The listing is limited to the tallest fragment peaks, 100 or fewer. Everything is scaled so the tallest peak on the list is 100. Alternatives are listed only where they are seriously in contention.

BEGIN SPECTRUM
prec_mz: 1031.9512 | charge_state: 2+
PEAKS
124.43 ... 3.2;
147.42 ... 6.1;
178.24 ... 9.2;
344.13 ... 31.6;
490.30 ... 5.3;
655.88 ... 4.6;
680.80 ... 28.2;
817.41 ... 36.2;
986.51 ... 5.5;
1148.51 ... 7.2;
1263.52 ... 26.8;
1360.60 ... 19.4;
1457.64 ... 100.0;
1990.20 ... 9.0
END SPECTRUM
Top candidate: VYPMDPPN(deam)DTDPDDTITR
Certainty: good
Mods: deamidation on N8; Chemical formula: C87H131N21O35S; Theoretical neutral mass: 2061.8837 Da; Precursor mass error: +2.0 ppm; Intensity explained: 87%; Bonds covered: 6 of 17; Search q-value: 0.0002; From protein: Tropomodulin-1 isoform X1 (LOC113500422, A0A7E5W8N8); Location: 225-242; Taxon: Trichoplusia ni; Observed mass: 2061.888 Da
Labelled peaks: y4 (490.30); y7 (817.41); y10 (1148.51); y11 (1263.52); y12 (1360.60); y12^2 (680.80); y13 (1457.64); internal PMD (344.13)

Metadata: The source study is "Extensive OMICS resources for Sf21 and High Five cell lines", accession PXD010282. Species in the dataset: Spodoptera frugiperda and Trichoplusia ni. Proteins were subjected to digestion with trypsin. Note that fragments of known charge are reported as if singly charged.